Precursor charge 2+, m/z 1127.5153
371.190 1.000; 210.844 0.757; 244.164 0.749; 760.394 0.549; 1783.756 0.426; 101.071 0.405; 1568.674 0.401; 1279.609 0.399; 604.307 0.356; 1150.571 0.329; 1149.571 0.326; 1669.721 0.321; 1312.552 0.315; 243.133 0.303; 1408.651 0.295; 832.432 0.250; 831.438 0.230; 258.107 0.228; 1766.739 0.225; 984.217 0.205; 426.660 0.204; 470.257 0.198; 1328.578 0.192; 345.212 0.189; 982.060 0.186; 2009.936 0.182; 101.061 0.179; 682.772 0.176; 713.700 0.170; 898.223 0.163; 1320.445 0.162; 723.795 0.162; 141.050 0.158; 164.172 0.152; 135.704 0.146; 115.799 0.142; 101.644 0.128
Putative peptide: LEQVNTC(cam)EGDNYAGVVC(cam)TPK - probable
Modifications: carbamidomethylation on C7 and carbamidomethylation on C17; Theoretical neutral mass: 2253.0042 Da; Precursor error: +5.3 ppm; Matched intensity: 38%
Peak identities: 371.190 (b3), 244.164 (y2), 760.394 (y7), 101.071 (imm Q), 604.307 (y5), 243.133 (b2), 831.438 (y8), 1766.739 (y16-H2O), 470.257 (b4), 345.212 (y3)

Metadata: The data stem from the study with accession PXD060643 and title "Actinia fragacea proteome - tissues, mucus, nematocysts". Sample source (organism): Actinia fragacea. Proteolytic enzyme: trypsin. Instrument: Q Exactive HF (fragmentation by HCD).